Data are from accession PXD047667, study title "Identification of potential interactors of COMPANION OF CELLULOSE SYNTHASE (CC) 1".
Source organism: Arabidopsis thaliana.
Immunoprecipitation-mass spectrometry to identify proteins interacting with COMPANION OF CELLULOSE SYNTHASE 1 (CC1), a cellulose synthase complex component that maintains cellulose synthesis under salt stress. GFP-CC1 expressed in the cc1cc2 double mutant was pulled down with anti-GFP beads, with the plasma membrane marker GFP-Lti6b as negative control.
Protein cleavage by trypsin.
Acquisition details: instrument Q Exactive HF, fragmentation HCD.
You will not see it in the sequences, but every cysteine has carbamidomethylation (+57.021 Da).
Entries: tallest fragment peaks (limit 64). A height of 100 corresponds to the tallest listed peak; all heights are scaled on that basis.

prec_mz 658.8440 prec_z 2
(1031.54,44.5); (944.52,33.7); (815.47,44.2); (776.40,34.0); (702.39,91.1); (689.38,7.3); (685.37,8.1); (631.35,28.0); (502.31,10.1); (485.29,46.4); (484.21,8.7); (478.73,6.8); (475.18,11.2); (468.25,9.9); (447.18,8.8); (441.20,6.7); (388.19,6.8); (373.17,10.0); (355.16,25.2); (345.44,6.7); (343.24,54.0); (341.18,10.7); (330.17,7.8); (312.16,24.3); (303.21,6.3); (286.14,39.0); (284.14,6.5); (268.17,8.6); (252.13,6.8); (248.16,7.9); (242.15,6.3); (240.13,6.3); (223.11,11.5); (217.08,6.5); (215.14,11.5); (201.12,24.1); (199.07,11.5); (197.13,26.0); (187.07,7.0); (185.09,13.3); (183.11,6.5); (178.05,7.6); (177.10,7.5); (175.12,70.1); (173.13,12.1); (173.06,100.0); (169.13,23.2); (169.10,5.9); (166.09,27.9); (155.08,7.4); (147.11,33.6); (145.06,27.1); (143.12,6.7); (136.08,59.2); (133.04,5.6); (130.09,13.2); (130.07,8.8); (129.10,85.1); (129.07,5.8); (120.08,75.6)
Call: (+43.01)-ELSEIAEQAKR
ID confidence: 90%
Modifications: carbamylation on the N-terminus
Matched intensity: 51%
Bond coverage: 9 of 10
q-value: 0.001
Order not shown by the fragments: Q8-A9
Fragment ions:
(1031.54,44.5) <y9+>; (944.52,33.7) <y8+>; (815.47,44.2) <y7+>; (776.40,34.0) <?>; (702.39,91.1) <y6+>; (689.38,7.3) <?>; (685.37,8.1) <?>; (631.35,28.0) <y5+>; (502.31,10.1) <y4+>; (485.29,46.4) <y4-NH3+>; (484.21,8.7) <b4-H2O+>; (478.73,6.8) <?>; (475.18,11.2) <?>; (468.25,9.9) <?>; (447.18,8.8) <?>; (441.20,6.7) <?>; (388.19,6.8) <?>; (373.17,10.0) <b3+>; (355.16,25.2) <b3-H2O+>; (345.44,6.7) <?>; (343.24,54.0) <?>; (341.18,10.7) <?>; (330.17,7.8) <int LSE>; (312.16,24.3) <int LSE-H2O>; (303.21,6.3) <y2+>; (286.14,39.0) <b2+>; (284.14,6.5) <?>; (268.17,8.6) <?>; (252.13,6.8) <?>; (248.16,7.9) <?>; (242.15,6.3) <?>; (240.13,6.3) <?>; (223.11,11.5) <?>; (217.08,6.5) <int SE>; (215.14,11.5) <?>; (201.12,24.1) <int LS>; (199.07,11.5) <int SE-H2O>; (197.13,26.0) <?>; (187.07,7.0) <?>; (185.09,13.3) <?>; (183.11,6.5) <int LS-H2O>; (178.05,7.6) <?>; (177.10,7.5) <?>; (175.12,70.1) <y1+>; (173.13,12.1) <int LS-CO>; (173.06,100.0) <b1+>; (169.13,23.2) <?>; (169.10,5.9) <?>; (166.09,27.9) <?>; (155.08,7.4) <?>; (147.11,33.6) <?>; (145.06,27.1) <a1+>; (143.12,6.7) <?>; (136.08,59.2) <?>; (133.04,5.6) <?>; (130.09,13.2) <?>; (130.07,8.8) <?>; (129.10,85.1) <?>; (129.07,5.8) <?>; (120.08,75.6) <?>